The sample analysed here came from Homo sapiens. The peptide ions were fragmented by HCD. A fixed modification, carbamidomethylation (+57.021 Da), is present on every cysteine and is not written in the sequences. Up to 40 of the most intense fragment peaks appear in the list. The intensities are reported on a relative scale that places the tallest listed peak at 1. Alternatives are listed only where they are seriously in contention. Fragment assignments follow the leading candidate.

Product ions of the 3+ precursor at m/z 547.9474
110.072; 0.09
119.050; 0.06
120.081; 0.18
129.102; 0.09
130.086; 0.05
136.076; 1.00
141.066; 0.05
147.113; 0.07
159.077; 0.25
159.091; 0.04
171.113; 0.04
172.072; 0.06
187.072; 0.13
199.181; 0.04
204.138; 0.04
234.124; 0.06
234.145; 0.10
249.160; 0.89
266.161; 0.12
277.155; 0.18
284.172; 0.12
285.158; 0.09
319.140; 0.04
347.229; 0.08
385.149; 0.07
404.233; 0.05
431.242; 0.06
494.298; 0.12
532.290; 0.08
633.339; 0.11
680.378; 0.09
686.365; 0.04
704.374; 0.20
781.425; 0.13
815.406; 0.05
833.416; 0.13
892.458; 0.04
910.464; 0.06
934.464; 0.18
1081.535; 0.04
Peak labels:
- 147.113: y1
- 284.172: y2
- 431.242: y3
- 532.290: y4
- 633.339: y5
- 704.374: y6
- 833.416: y7
- 934.464: y8
- 1081.535: y9
- 277.155: b2
- 129.102: y1-H2O
- 130.086: y1-NH3
- 266.161: y2-H2O
- 686.365: y6-H2O
- 815.406: y7-H2O
- 249.160: a2
- 171.113: int LG
- 172.072: int GN
- 285.158: int LGN
- 319.140: int GNF
- 110.072: H immonium
- 120.081: F immonium
- 136.076: Y immonium
Top hit: YLLGNFTEATTFHK, probability 0.99
PTMs: none
Monoisotopic mass: 1640.8199 Da
Matched intensity: 74%
Cleavages seen: 10 of 13
Protein: G-protein-signaling modulator 1 (GPSM1, Q86YR5)
Position in protein: 220-233
Measured neutral mass: 1640.820 Da
Residues the ladder does not order: Y1-L2, L3-N5